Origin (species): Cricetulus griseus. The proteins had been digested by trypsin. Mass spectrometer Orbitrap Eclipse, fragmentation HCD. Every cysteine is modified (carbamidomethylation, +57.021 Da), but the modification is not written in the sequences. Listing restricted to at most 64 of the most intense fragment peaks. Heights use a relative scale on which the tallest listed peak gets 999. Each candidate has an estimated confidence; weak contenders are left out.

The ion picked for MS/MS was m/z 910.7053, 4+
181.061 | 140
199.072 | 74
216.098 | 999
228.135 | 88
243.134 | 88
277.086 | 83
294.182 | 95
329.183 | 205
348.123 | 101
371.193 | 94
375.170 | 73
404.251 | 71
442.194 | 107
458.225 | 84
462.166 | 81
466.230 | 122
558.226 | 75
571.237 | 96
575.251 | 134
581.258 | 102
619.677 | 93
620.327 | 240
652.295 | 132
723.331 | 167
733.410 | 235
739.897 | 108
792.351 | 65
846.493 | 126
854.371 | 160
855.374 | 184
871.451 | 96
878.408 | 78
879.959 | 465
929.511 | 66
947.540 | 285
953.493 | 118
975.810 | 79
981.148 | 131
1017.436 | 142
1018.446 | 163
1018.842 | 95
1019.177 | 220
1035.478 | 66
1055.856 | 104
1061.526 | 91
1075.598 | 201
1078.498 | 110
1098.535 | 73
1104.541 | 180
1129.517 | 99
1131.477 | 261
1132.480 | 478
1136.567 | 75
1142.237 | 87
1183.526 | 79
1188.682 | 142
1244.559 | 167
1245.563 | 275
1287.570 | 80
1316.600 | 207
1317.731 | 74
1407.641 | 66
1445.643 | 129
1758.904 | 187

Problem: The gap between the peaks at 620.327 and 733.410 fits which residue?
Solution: For a gap of 113.083, the match is leucine or isoleucine (L/I), with residue mass 113.084.

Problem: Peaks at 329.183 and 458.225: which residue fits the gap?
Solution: The residue matching the gap of 129.042 is glutamate (E), residue mass 129.043.

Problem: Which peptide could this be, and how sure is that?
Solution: {"SQIEQLNQQNHQQASFPSQEELQTIISEKEK": "99%"}

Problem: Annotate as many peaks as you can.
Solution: b2 = 216.098, y15 2+ = 879.959, y8 = 947.540, y5 = 620.327, y6 = 733.410, y26 3+ 13C = 1019.177, b3 = 329.183, y9 = 1075.598, y15 = 1758.904, y28 3+ = 1104.541, y10 = 1188.682, y25 3+ = 981.148, y7 = 846.493, y16 2+ = 953.493, internal PSQE = 442.194, y15-NH3 2+ = 871.451, internal PSQEE = 571.237, y26 3+ = 1018.842, internal QIE = 371.193, y27 3+ = 1061.526, internal IE = 243.134, y29 3+ = 1142.237, b4 = 458.225, b2-NH3 = 199.072, y11 = 1317.731, y3 = 404.251
Likely also present: LNM(ox)EAINYMAADGDFK, 2+, precursor 909.91. Ions: b2 = 228.135, y2 = 294.182, b3 = 375.170, y4 = 466.230, b5 = 575.251, y5 = 581.258, y6 = 652.295, y7 = 723.331, y8 = 854.371, y9 = 1017.436, y10 = 1131.477, y11 = 1244.559